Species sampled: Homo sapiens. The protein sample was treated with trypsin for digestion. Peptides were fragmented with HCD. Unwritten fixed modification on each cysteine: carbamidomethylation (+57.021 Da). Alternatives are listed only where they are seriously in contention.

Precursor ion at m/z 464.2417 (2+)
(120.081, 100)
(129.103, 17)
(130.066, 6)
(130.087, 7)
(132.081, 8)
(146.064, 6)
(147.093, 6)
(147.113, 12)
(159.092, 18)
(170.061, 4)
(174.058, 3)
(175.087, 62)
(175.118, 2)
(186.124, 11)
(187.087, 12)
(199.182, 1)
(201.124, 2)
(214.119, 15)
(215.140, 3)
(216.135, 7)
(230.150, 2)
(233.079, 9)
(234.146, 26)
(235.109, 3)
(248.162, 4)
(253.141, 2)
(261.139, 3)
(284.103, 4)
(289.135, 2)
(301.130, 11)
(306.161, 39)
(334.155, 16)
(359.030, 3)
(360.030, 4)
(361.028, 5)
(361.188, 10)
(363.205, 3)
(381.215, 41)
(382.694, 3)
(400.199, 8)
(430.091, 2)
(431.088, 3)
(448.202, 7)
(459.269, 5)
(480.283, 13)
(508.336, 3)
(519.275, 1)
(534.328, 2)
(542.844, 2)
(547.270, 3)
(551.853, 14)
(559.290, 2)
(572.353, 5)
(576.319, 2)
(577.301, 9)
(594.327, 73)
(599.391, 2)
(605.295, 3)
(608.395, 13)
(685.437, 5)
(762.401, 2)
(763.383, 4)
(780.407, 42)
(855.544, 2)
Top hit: FWNVFSK (confidence 0.99)
Elemental formula: C47H62N10O10
Calculated mass: 926.4650 Da
Share of listed intensity explained: 70%
Cleavages seen: 6 of 6
Taxon: Homo sapiens
Precursor neutral mass: 926.469 Da
Order taken from the database: none
Explained peaks: Imm-F (120.081) | y(1)-H2O+ (129.103) | y(1)-NH3+ (130.087) | y(1)+ (147.113) | Imm-W (159.092) | internal NV-CO (186.124) | internal NV (214.119) | y(2)-H2O+ (216.135) | y(2)+ (234.146) | internal FS (235.109) | internal WN (301.130) | a(2)+ (306.161) | b(2)+ (334.155) | internal NVF (361.188) | y(3)-H2O+ (363.205) | y(3)+ (381.215) | internal WNV (400.199) | b(3)+ (448.202) | y(4)+ (480.283) | a(4)+ (519.275) | b(4)+ (547.270) | y(5)-H2O+ (576.319) | y(5)-NH3+ (577.301) | y(5)+ (594.327) | y(6)-H2O+ (762.401) | y(6)-NH3+ (763.383) | y(6)+ (780.407)